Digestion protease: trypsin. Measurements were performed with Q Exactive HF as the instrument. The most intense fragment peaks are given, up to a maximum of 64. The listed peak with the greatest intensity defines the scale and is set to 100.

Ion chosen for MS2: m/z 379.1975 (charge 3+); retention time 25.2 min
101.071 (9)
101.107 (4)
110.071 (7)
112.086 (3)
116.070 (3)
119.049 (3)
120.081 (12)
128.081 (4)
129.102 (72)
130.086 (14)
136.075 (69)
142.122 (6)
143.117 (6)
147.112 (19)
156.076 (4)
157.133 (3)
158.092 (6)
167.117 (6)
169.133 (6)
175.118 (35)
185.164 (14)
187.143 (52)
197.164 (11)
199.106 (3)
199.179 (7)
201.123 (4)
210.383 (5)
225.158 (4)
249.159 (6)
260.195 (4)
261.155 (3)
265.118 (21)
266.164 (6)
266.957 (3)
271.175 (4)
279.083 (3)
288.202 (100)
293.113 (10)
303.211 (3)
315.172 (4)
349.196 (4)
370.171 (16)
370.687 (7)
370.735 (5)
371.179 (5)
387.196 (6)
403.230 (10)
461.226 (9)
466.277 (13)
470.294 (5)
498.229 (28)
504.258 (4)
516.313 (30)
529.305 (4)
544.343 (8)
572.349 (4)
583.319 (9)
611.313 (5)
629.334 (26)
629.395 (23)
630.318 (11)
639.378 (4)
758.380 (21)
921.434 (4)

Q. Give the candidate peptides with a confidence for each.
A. TIYEYYKR
Assignment confidence: near certain
Other contenders: none

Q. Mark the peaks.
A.
101.107  Imm-K
112.086  Imm-R-NH3
136.075  Imm-Y
158.092  y1-NH3
175.118  y1
187.143  a2
303.211  y2
315.172  y4^2+
370.687  y5-H2O^2+
371.179  y5-NH3^2+
461.226  y6^2+
466.277  y3
629.334  y4
758.380  y5
921.434  y6